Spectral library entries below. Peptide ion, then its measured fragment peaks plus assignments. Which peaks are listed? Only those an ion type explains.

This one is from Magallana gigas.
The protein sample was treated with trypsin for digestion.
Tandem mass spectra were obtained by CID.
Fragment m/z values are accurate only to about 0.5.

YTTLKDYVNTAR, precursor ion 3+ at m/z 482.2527
237.1 9 a2
265.1 13 b2
347.3 7 y3
461.4 57 y4
462.3 6 y4 13C
540.6 11 y9^2
582.1 21 y10-H2O^2
591.0 100 y10^2
641.6 10 y11^2
838.4 5 y7
885.4 5 b7
Match probability: 0.99

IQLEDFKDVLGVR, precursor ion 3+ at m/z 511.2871
225.1 3 b2-NH3
242.2 6 b2
331.3 5 y3
444.4 6 y4
467.5 39 y8^2
545.0 2 b9^2
589.6 10 y10^2
599.2 15 b5
646.1 100 y11^2
658.6 4 y6
710.2 13 y12^2
Match probability: 0.99